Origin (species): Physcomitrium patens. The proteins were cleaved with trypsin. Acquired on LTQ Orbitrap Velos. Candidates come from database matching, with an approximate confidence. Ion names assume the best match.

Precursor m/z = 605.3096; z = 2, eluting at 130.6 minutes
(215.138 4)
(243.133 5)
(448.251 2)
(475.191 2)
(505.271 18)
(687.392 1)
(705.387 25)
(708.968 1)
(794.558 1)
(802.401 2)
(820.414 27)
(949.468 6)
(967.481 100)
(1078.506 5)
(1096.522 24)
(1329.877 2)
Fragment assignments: 448.251 y4 | 505.271 y5 +G | 705.387 y7 +TV | 820.414 y8 +D | 967.481 y9 +F | 1096.522 y10 +E | 243.133 b2 +IE | 802.401 y8-H2O | 949.468 y9-H2O | 1078.506 y10-H2O | 215.138 a2
Putative IDs:
  IEFDTVGSVSR	secure, 99%
Modified residues: none
Formula: C52H84N14O19
Calculated mass: 1208.6037 Da
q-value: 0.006
Neutral mass: 1208.605 Da